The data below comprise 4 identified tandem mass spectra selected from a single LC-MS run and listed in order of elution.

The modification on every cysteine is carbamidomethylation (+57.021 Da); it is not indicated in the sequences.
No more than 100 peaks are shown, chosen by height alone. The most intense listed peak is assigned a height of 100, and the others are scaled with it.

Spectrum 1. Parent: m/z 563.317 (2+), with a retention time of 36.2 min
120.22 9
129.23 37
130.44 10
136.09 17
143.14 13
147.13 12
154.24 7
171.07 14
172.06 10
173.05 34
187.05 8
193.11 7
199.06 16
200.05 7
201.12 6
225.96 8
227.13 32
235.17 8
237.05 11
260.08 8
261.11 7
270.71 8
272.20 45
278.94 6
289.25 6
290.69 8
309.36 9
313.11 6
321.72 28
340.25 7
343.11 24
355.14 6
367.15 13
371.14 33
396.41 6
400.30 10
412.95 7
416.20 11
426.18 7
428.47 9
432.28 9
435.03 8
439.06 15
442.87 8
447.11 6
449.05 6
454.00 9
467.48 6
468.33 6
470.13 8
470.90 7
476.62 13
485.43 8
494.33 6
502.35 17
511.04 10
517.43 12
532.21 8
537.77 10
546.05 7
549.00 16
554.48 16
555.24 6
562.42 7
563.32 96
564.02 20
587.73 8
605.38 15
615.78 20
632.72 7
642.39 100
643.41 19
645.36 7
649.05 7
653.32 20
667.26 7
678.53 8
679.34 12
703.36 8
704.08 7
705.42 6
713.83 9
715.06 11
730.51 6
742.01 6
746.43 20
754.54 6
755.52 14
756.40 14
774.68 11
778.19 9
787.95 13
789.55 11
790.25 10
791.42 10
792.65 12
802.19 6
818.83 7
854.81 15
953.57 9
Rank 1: TAVVIPPSGER
Posterior probability: 98%
Elemental formula: C49H84N14O16
Monoisotopic mass: 1124.6190 Da
Assignments:
173.05	b2
272.20	b3
321.72	y6^2
371.14	b4
554.48	p-H2O^2
642.39	y6
643.41	y6 iso1
678.53	b7
755.52	y7
953.57	y9

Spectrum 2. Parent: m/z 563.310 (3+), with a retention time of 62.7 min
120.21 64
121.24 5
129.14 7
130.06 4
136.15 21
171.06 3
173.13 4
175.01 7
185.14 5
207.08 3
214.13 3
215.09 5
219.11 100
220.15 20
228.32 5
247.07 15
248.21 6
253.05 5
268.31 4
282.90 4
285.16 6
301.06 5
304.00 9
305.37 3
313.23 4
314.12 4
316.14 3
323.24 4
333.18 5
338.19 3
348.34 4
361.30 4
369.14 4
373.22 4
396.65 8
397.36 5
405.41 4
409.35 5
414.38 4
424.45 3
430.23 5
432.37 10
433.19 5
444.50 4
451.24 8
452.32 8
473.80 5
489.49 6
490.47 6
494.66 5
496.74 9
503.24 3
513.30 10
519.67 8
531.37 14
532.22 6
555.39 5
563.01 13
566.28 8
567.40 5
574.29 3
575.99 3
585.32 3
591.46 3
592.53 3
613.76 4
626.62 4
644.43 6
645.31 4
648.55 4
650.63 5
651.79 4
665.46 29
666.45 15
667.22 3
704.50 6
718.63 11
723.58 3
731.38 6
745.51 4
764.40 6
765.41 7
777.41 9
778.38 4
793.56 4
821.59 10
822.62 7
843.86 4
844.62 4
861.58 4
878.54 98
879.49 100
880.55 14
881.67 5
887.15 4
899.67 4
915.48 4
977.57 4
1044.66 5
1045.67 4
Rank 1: RALDGPLSAYLTGPTR
Posterior probability: 98%
Elemental formula: C74H122N22O23
Monoisotopic mass: 1686.9053 Da
Assignments:
136.15	imm. Y
228.32	b2
373.22	y3
430.23	y4
432.37	b9-H2O^2
513.30	b5
531.37	y5
532.22	y5 iso1
644.43	y6
665.46	y13-H2O^2
723.58	b7
878.54	y8
1044.66	b10
1045.67	b10 iso1

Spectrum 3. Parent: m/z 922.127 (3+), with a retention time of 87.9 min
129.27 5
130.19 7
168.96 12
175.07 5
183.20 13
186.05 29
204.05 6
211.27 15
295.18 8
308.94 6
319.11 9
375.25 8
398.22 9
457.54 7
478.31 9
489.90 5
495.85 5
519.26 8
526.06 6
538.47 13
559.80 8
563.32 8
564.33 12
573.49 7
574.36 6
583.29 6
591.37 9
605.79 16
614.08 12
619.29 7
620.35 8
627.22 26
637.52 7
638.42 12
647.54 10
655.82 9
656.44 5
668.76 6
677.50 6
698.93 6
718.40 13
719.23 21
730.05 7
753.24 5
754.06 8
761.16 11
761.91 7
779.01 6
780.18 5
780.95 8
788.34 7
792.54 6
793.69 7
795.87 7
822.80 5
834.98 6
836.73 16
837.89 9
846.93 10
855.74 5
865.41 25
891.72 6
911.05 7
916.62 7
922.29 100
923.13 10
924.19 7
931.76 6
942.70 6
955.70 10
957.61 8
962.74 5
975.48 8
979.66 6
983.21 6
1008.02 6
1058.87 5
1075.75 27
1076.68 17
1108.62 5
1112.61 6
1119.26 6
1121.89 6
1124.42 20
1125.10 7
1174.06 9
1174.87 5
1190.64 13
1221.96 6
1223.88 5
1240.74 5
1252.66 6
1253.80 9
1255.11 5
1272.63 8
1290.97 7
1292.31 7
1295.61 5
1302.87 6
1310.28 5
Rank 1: GQLGLNGHLPWEGNTDPLFVEDVTR
Posterior probability: 99%
Elemental formula: C123H186N34O39
Monoisotopic mass: 2763.3616 Da
Source protein: Diacylglycerol kinase (dmrA, A0A1S1P1D0)
Location: 14-38
Assignments:
175.07	y1
186.05	b2
375.25	y3
538.47	y9^2
583.29	b6
619.29	y5
718.40	y6
865.41	y7
1075.75	y9
1076.68	y9 iso1
1190.64	y10
1295.61	b24^2
1302.87	b12

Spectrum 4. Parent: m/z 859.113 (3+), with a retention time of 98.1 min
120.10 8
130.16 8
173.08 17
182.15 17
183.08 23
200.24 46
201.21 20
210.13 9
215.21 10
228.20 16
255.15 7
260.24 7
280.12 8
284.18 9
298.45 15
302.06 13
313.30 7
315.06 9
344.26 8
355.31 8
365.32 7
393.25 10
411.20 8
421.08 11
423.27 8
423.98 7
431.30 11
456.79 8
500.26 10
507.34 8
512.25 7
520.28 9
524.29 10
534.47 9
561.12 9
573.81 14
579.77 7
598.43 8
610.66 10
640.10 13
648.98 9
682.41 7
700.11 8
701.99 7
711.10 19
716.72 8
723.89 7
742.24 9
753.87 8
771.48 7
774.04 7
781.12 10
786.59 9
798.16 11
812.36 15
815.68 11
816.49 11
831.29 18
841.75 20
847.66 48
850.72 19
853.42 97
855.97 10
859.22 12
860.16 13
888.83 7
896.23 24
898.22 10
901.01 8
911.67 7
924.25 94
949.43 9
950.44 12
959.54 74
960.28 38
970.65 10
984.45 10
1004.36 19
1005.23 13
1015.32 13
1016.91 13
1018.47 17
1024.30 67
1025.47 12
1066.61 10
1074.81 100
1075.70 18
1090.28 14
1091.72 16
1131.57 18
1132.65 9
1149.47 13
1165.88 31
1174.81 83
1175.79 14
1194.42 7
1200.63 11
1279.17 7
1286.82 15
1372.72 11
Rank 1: QVSLTEAGNEFIEEELRAEGILK
Posterior probability: 99%
Elemental formula: C112H183N29O40
Monoisotopic mass: 2574.3177 Da
Source protein: Protein translocase subunit SecA (secA, B7KUB4)
Location: 259-281
Assignments:
120.10	imm. F
200.24	a2
210.13	b2-H2O
228.20	b2
260.24	y2
280.12	y5^2
315.06	b3
355.31	y3-H2O
365.32	b7^2
411.20	b4-NH3
512.25	b5-NH3
716.72	y19^3
774.04	y13^2
786.59	y7 or b8
853.42	p-H2O^3
924.25	y16^2
959.54	y17^2
1024.30	y18^2
1074.81	y19^2
1131.57	y20^2
1165.88	y21-H2O^2
1174.81	y21^2
1286.82	y11

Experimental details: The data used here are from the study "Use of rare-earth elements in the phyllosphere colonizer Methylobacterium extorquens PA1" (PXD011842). This one is from Methylorubrum extorquens PA1. Conditions of this sample: strain: PA1; material: bacterial cells. Proteins were cut into peptides with trypsin. Acquired on Orbitrap Fusion with HCD. Fragment tolerance: 0.5 m/z.